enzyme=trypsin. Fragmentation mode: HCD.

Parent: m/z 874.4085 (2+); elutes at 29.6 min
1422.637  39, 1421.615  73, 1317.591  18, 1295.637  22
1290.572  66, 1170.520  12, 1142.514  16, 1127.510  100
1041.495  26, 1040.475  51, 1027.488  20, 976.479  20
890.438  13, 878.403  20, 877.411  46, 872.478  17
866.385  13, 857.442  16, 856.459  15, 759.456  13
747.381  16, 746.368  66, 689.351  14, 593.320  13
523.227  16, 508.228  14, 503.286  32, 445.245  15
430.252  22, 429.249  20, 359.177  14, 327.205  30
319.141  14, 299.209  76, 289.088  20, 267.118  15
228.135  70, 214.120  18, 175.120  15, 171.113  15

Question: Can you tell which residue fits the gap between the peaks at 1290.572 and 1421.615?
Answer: Difference 131.043, in line with methionine (M) (residue mass 131.040).

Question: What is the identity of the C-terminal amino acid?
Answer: K, that is, lysine.

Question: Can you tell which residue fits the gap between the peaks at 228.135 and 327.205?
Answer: The peaks are 99.070 apart, matching valine (V) with residue mass 99.068.

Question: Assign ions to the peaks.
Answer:
  503.286 y4
  689.351 y6
  746.368 y7
  877.411 y8
  1040.475 y9
  1127.510 y10
  1290.572 y11
  1421.615 y12
  171.113 b2
  228.135 b3
  327.205 b4
  299.209 a4
  214.120 GGV internal

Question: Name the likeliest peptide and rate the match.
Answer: {"LGGVMYSYMGADEQVK": 0.99}

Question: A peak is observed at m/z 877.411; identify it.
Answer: m/z 877.411 corresponds to y8, i.e. the last 8 residues (MGADEQVK), charge 1+.